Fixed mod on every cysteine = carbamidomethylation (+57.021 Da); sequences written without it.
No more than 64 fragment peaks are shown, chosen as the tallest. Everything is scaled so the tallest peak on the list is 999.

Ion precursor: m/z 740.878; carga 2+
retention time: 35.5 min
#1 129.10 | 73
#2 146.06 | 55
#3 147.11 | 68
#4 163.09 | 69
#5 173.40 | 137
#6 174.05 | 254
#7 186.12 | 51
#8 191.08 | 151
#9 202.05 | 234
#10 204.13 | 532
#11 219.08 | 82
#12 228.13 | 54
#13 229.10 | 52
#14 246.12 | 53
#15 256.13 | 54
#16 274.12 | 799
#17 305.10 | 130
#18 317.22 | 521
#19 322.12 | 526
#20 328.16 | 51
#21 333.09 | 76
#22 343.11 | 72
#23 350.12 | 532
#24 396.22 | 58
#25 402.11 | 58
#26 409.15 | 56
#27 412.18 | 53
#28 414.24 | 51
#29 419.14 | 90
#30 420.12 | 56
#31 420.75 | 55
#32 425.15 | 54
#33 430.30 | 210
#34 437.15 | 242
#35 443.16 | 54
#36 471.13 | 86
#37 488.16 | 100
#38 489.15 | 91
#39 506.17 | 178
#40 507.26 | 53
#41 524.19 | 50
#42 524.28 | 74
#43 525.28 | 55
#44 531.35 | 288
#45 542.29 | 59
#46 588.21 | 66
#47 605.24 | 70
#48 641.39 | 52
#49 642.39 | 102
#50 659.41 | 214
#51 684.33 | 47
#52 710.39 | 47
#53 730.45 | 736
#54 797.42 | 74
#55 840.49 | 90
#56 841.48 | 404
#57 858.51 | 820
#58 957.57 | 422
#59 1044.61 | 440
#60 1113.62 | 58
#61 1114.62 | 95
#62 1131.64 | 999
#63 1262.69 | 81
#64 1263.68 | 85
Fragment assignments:
  147.11 y1 +K
  204.13 y2 +G
  317.22 y3 +L
  430.30 y4 +I
  531.35 y5 +T
  659.41 y6 +Q
  730.45 y7 +A
  858.51 y8 +Q
  957.57 y9 +V
  1044.61 y10 +S
  1131.64 y11 +S
  1262.69 y12 +M
  350.12 b2 +W(+31.99)M
  437.15 b3 +S
  524.19 b4 +S
  129.10 y1-H2O
  186.12 y2-H2O
  642.39 y6-NH3
  840.49 y8-H2O
  841.48 y8-NH3
  420.75 y8-H2O^2+
  1113.62 y11-H2O
  419.14 b3-H2O
  506.17 b4-H2O
  605.24 b5-H2O
  191.08 a1
  322.12 a2
  409.15 a3
  228.13 internal VQ
  328.16 internal QAQ
  414.24 internal AQTI
Best hit: W(+31.99)MSSVQAQTILGK
Confidence: 90%
Not ruled out: n/a
Mods: dioxidation on W1
Theoretical neutral mass: 1479.7392 Da
Matched intensity: 71%
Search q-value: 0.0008
Source protein: Putative ABC transporter-binding protein (FEAC_27220, A0A0D8FQH5)
Residues the ladder does not order: none

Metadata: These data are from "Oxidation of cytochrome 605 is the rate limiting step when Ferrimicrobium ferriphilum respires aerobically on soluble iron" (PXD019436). The sample derives from Ferrimicrobium acidiphilum DSM 19497. The sample: run type: fraction series; strain: DSM 19497; material: cells; fraction: basic reverse phase fraction 02. The protease here was trypsin. Recorded with HCD fragmentation (instrument: Orbitrap Fusion).